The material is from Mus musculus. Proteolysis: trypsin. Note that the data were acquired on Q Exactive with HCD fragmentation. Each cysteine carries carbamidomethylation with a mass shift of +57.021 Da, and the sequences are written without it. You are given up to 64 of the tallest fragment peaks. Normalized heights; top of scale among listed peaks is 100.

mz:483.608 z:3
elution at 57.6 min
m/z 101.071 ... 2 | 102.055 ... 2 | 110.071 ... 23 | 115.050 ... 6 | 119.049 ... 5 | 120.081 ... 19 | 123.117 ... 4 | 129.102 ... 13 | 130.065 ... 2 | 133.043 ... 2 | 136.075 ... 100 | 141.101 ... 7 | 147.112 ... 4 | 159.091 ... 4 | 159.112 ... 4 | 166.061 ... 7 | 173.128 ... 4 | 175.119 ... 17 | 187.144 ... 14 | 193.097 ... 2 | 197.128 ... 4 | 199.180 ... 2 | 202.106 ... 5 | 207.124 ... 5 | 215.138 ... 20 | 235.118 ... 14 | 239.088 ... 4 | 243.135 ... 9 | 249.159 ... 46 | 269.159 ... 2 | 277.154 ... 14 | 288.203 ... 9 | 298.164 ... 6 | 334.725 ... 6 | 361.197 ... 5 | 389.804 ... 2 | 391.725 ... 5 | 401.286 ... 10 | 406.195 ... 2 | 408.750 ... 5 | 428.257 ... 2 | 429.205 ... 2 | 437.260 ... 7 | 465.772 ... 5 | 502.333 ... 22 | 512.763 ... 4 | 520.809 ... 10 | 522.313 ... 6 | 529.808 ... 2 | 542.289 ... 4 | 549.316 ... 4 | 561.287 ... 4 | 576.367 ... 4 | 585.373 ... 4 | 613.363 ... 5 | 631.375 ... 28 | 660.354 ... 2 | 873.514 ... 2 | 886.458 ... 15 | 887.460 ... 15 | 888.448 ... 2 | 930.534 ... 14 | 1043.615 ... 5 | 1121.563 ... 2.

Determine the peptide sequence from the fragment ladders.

With a charge of 3+, the precursor at m/z 483.608 amounts to 1447.802 Da as a neutral molecule.

y ladder from the C-terminus, baseline water + proton = 19.018:
y1 175.119: +156.101 = R
y2 288.203: +113.084 = L/I
y3 401.286: +113.083 = L/I
y4 502.333: +101.047 = T
y5 631.375: +129.042 = E
y 873.514: +242.139 = possibly E + L/I, or K + N (order not shown)
y 930.534: +57.020 = G
y 1043.615: +113.081 = L/I
Mass difference, last y ion to MH+: 405.19 = residues not identified by this step

b ladder as read from the N-terminus, with a proton (1.007) as the base:
b2 277.154: +276.147 = possibly L/I + Y (order not shown)
b3 406.195: +129.041 = E

Result: <gap 276.147>ELG<gap 242.139>ETLLR, incomplete where a mass is shown. Any L could be I.

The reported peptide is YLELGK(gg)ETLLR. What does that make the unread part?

The gap of 276.147 is YL, calculated 276.147.
The gap of 242.139 is K(gg), calculated 242.138.
Its calculated mass is 1447.803 Da, and the precursor gives 1447.802.

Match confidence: 85%
Next best: YLEIGK(gg)ETLLR (10%)
Fragment ions, taking the likeliest candidate: 136.075: imm. Y, 249.159: a2, 631.375: y5, 502.333: y4, 215.138: int. TL, 175.119: y1, 277.154: b2, 187.144: int. TL-CO, 930.534: y7, 401.286: y3, 288.203: y2, 243.135: int. LE, 437.260: y6^2, 522.313: y8^2, 1043.615: y8, 613.363: y5-H2O, 465.772: y7^2, 542.289: int. ELGK(gg), 197.128: int. TL-H2O, 406.195: b3, 429.205: int. GK(gg)E, 428.257: y6-H2O^2, 102.055: imm. E, 873.514: y6